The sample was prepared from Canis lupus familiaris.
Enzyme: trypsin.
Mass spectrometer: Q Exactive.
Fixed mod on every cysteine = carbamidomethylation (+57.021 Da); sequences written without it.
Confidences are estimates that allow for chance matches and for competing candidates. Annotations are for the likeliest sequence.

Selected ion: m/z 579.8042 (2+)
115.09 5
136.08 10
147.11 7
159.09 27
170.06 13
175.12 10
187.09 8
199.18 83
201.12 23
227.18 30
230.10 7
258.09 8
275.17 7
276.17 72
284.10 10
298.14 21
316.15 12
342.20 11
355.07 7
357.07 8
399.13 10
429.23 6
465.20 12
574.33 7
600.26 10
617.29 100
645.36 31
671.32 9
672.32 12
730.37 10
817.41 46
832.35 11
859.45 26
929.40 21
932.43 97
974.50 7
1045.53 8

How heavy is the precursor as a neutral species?
The expression (m/z − 1.00728) × 2 evaluates to 1157.594 Da.

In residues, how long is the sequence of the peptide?
A total of 10 residues.

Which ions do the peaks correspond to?
y1	175.12
y2	276.17
y5	617.29
y6	730.37
y7	817.41
y9	1045.53
b3	342.20
b4	429.23
y5-17	600.26
VES-18 internal	298.14
VES internal	316.15

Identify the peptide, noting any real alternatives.
LVESLDPETR [confident]